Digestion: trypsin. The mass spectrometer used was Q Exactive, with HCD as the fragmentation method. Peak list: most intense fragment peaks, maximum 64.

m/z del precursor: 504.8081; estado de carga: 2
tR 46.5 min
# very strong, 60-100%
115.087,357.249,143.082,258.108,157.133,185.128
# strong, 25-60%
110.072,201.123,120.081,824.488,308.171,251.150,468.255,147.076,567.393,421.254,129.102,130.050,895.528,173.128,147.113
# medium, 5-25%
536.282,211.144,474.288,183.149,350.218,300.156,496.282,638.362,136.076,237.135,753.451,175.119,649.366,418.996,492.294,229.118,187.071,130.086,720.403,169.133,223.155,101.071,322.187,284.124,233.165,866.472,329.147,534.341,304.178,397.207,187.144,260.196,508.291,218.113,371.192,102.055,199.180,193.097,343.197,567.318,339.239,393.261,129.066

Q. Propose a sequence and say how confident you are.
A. {"IAAGEPLPLK": 0.99}

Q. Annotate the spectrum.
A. y1 at 147.113, y2 at 260.196, y3 at 357.249, y7 at 753.451, y8 at 824.488, y9 at 895.528, b2 at 185.128, y1-H2O at 129.102, y1-NH3 at 130.086, y3-H2O at 339.239, a2 at 157.133, internal AGE at 258.108, internal GEP at 284.124, internal AAGE at 329.147, internal GEPL at 397.207, imm(E) at 102.055

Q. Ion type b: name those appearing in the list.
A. b2.

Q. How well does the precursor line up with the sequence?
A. From the calculated m/z, 504.8080, an error of +0.1 ppm follows.